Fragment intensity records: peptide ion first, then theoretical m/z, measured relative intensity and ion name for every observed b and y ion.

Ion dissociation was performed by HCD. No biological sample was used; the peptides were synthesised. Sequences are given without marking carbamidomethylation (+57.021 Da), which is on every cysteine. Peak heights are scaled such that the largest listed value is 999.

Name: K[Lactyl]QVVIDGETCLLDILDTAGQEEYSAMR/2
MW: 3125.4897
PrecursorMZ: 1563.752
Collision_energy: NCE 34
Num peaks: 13
175.119 229 y1
329.182 959 b2
428.250 999 b3
464.229 217 y4
527.319 449 b4
627.292 186 y5
756.334 156 y6
1070.457 325 y9
1141.494 263 y10
1242.542 257 y11
1357.569 175 y12
1470.653 208 y13
1583.737 141 y14

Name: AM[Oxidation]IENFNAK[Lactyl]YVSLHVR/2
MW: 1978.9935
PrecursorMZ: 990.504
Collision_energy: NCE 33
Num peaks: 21
175.119 360 y1
219.080 999 b2
274.187 173 y2
332.164 204 b3
411.246 418 y3
461.206 96 b4
524.330 156 y4
575.249 57 b5
611.362 605 y5
703.383 47 y11++
710.431 373 y6
722.318 104 b6
873.494 692 y7
907.398 63 b8
1073.610 508 y8
1144.647 620 y9
1258.690 878 y10
1405.759 467 y11
1519.802 324 y12
1648.844 205 y13
1761.928 72 y14

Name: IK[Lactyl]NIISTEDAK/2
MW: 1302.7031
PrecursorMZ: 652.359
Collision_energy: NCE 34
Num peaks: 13
147.113 698 y1
218.150 340 y2
314.207 823 b2
333.177 177 y3
428.250 660 b3
462.219 164 y4
541.334 128 b4
563.267 209 y5
595.817 34 y10++
650.299 690 y6
763.383 707 y7
876.467 288 y8
990.510 999 y9

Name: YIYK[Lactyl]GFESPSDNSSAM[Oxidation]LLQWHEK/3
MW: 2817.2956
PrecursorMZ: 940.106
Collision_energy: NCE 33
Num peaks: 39
147.113 138 y1
276.155 190 y2
277.155 999 b2
364.180 596 y5++
413.214 599 y3
440.218 194 b3
477.264 168 y7++
550.781 27 y8++
599.294 581 y4
629.816 47 y10++
640.334 117 b4
673.332 30 y11++
727.352 440 y5
730.354 55 y12++
787.867 27 y13++
831.383 45 y14++
840.436 470 y6
844.424 45 b6
879.909 392 y15++
923.425 195 y16++
953.520 330 y7
973.467 52 b7
987.947 30 y17++
1060.499 71 b8
1061.481 44 y18++
1089.992 80 y19++
1100.556 210 y8
1171.593 182 y9
1190.050 42 y20++
1258.625 233 y10
1271.581 30 y21++
1272.081 44 b21++
1345.657 127 y11
1359.610 33 b11
1459.700 67 y12
1574.727 58 y13
1661.759 58 y14
1758.812 122 y15
1845.844 37 y16

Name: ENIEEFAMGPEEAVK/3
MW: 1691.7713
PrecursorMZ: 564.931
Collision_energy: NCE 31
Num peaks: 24
147.113 559 y1
244.093 144 b2
246.181 69 y2
288.155 262 y5++
317.218 69 y3
336.682 364 y6++
357.177 130 b3
365.193 202 y7++
430.713 22 y8++
446.261 175 y4
466.231 17 y9++
486.219 11 b4
575.304 255 y5
615.262 211 b5
672.356 442 y6
729.378 999 y7
762.330 188 b6
833.368 155 b7
860.418 216 y8
931.455 94 y9
964.408 20 b8
1021.430 10 b9
1078.524 28 y10
1336.609 16 y12

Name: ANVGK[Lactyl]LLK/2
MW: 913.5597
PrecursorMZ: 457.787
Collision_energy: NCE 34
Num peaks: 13
147.113 330 y1
186.087 864 b2
260.197 288 y2
285.156 39 b3
315.713 8 y5++
342.177 31 b4
365.247 15 y6++
373.281 260 y3
542.293 9 b5
573.397 175 y4
630.419 999 y5
729.487 478 y6
843.530 80 y7

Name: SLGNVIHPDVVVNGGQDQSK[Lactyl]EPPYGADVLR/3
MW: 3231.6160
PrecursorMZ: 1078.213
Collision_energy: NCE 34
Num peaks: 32
175.119 79 y1
201.123 19 b2
258.145 9 b3
288.203 28 y2
372.188 15 b4
387.271 93 y3
445.740 81 y8++
471.256 26 b5
494.267 328 y9++
502.298 32 y4
573.336 16 y5
584.340 18 b6
630.357 116 y6
721.399 112 b7
793.420 88 y7
890.473 170 y8
933.479 28 b9
987.526 999 y9
1032.547 61 b10
1116.568 155 y10
1131.616 121 b11
1230.684 92 b12
1316.684 70 y11
1344.727 56 b13
1401.749 25 b14
1403.717 77 y12
1458.770 32 b15
1531.775 16 y13
1586.828 31 b16
1646.802 14 y14
1701.855 26 b17
1916.946 9 b19